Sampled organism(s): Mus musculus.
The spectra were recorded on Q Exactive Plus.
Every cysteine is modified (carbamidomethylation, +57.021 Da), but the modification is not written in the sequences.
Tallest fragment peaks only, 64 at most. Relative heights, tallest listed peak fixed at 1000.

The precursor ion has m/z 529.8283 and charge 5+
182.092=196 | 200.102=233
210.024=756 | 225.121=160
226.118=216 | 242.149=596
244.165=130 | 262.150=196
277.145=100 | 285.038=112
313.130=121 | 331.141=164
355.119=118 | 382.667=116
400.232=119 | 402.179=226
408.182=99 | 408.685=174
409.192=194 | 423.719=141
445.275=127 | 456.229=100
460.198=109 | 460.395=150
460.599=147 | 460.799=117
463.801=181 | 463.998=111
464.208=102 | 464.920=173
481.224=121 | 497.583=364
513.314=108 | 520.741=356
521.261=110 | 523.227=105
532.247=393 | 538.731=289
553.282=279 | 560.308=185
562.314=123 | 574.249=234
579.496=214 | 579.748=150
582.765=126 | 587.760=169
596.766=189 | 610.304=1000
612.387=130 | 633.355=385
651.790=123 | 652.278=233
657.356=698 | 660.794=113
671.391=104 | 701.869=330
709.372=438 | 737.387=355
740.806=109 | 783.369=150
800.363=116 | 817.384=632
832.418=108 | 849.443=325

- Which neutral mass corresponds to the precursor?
  Neutral mass: 2644.105 Da; formula: (m/z − 1.00728) × 5.

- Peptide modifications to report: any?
  No modifications to list.

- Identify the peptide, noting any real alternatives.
  QAMPQANHTDACQECGHVGPGHSR [99%]

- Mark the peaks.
  y2 (262.15); y4 (456.23); y5 (553.28); y5(2+) (277.15); y6 (610.30); y7 (709.37); y8(2+) (423.72); y10(2+) (532.25); y11(2+) (596.77); y12(2+) (660.79); y13(2+) (740.81); y21(5+) (463.80); b2 (200.10); b3 (331.14); y11-18(2+) (587.76); y12-18(2+) (651.79); y12-17(2+) (652.28); b2-18 (182.09); b3-18 (313.13); b10-18(2+) (538.73); b11-18(2+) (574.25); internal CGH (355.12); y21(5+)+i (464.00)